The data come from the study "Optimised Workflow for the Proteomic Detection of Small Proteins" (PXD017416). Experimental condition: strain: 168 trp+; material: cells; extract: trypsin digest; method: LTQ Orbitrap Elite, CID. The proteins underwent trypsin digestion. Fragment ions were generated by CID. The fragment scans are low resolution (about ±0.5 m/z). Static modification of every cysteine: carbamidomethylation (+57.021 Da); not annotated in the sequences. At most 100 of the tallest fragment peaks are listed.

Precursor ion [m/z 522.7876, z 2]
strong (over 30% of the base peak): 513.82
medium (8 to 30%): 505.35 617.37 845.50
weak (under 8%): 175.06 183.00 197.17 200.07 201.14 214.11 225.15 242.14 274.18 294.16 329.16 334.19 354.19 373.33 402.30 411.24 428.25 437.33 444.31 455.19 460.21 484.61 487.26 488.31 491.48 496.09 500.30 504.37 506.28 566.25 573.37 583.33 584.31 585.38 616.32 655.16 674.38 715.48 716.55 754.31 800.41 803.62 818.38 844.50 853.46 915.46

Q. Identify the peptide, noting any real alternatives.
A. QIETEAVVR
Confidence: very high
Close rivals: none

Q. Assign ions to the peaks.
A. y2 at 274.18, y3 at 373.33, b4-NH3 at 455.19, prec-H2O^2 at 513.82, y5 at 573.37, b5-H2O at 583.33, y6 at 674.38, b7-NH3 at 754.31

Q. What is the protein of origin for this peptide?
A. Uncharacterized protein YpfA (ypfA, P38491), residues 163 to 171.

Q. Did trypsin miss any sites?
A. Missed sites: 0.

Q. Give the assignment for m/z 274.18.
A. The ion at m/z 274.18 is y2, corresponding to the last 2 residues (VR), charge 1+.

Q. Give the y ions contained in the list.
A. y2, y3, y5 and y6.